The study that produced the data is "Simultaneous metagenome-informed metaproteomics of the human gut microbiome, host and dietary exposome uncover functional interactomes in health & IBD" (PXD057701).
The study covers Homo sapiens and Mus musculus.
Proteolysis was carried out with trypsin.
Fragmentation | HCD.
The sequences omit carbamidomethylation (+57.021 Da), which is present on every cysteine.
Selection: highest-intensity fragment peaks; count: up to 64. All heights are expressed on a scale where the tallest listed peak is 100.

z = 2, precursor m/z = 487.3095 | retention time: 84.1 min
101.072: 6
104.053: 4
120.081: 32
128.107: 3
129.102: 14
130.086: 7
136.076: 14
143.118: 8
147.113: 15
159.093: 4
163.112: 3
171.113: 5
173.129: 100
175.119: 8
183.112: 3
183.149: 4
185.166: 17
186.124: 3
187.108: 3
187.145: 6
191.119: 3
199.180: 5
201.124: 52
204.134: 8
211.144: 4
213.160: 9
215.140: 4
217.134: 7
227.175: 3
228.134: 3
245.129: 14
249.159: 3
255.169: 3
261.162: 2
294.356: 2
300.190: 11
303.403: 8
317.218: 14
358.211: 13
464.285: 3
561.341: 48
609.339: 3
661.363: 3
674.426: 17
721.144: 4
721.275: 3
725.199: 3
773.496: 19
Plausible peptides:
1) SLVLPFIGK	99%
Modified residues: none
Formula: C48H80N10O11
Mass error: +3.7 ppm
Cleavages seen: 7 of 8
From protein: BPI fold-containing family A member 2 (Bpifa2, P07743)
Measured neutral mass: 972.604 Da
Stretches of unproven order: S1-L2
Ion assignments: a2 at 173.129, b2 at 201.124, y5 at 561.341, imm. F at 120.081, y7 at 773.496, int LV-CO at 185.166, y6 at 674.426, y1 at 147.113, y3 at 317.218, y1-H2O at 129.102, int PF at 245.129, int LPF at 358.211, b3 at 300.190, int LV at 213.160, int IG-CO at 143.118, y2 at 204.134, int PF-CO at 217.134, y1-NH3 at 130.086, int IG at 171.113, int LP-CO at 183.149, int LP at 211.144, y2-H2O at 186.124, y4 at 464.285, b2-H2O at 183.112, y2-NH3 at 187.108, int FI at 261.162